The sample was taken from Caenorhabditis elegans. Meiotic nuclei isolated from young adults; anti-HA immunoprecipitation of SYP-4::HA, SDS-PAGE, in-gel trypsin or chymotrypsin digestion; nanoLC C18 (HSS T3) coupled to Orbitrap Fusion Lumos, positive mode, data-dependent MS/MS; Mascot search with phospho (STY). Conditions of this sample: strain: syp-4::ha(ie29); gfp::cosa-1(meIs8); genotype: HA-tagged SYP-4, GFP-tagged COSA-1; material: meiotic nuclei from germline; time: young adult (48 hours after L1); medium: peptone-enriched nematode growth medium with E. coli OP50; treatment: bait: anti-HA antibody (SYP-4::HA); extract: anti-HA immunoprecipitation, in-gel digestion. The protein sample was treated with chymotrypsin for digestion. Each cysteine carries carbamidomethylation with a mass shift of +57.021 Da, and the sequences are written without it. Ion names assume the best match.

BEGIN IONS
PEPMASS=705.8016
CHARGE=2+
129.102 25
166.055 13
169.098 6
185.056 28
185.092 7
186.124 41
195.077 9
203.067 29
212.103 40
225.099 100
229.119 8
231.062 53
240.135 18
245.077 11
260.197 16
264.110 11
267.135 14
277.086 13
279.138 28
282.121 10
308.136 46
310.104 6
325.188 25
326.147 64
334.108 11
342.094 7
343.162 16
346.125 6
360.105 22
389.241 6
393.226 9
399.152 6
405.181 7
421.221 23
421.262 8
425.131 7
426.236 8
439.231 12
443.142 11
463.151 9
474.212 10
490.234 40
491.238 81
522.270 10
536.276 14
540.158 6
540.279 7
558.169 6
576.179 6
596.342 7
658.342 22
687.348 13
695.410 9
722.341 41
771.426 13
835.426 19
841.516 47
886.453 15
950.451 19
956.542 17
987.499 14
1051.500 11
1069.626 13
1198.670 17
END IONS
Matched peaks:
260.197 y2 +KL
389.241 y3 +E
536.276 y4 +M(+15.99)
722.341 y6 +GE
835.426 y7 +L
950.451 y8 +D
1051.500 y9 +T
231.062 b2 +DD
360.105 b3 +E
576.179 b5 +TD
658.342 y6-CH4SO
771.426 y7-CH4SO
886.453 y8-CH4SO
987.499 y9-CH4SO
342.094 b3-H2O
443.142 b4-H2O
558.169 b5-H2O
203.067 a2
334.108 int. GEM(+15.99)
346.125 int. DET
405.181 int. M(+15.99)EK
463.151 int. GEM(+15.99)E
Ranked matches:
1. DDETDLGEM(+15.99)EKL (0.99)
Mods: oxidation on M9; Precursor error: +1.3 ppm; Explained intensity: 28%; Bond coverage: 8 of 11; Precursor neutral mass: 1409.589 Da